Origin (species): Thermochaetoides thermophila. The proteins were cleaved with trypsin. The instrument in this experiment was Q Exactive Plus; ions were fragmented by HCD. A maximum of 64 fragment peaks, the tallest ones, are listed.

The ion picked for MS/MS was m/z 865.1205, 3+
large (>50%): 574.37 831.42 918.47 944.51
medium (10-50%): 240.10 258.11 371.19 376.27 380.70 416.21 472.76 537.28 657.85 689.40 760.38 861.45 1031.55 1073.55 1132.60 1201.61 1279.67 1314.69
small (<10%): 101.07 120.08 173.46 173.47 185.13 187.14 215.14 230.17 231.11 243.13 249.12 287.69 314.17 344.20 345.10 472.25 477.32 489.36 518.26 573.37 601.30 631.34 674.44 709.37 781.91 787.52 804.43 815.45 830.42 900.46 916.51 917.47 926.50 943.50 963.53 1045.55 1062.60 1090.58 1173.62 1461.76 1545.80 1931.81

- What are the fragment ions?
  y(1) +K[+229.1629] (376.27); y(2) +T (477.32); y(3) +P (574.37); y(3)^2 (287.69); y(4) +D (689.40); y(5) +D (804.43); y(6) +G (861.45); y(7) +G (918.47); y(8) +L (1031.55); y(9) +T (1132.60); y(10) +F (1279.67); b(2) +[+229.1629]-C[+57.0215]Q (518.26); b(3) +L (631.34); b(4) +E (760.38); b(5) +A (831.42); b(6) +L (944.51); b(7) +E (1073.55); b(8) +Q (1201.61); b(9) +L (1314.69); b(10) +F (1461.76); y(7)-18 (900.46); b(6)-18 (926.50); a(6) (916.51); a(7) (1045.55); a(8) (1173.62); internal AL (185.13); internal TL-28 (187.14); internal TL (215.14); internal FT-18 (231.11); internal EQ-18 (240.10); internal LE (243.13); internal FT (249.12); internal EQ (258.11); internal LEA (314.17); internal GGDD (345.10); internal QLE (371.19); immonium Q (101.07); immonium F (120.08); cleaved tag (230.17)

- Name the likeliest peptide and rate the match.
  [+229.1629]-C[+57.0215]QLEALEQLFTLGGDDPTK[+229.1629] (99%)

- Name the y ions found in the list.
  y1, y2, y3, y4, y5, y6, y7, y8, y9 and y10.

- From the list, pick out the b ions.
  b2, b3, b4, b5, b6, b7, b8, b9 and b10.

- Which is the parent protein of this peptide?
  NmrA-like domain-containing protein (CTHT_0062230, G0SE31, Chaetomium thermophilum), residues 302 to 320.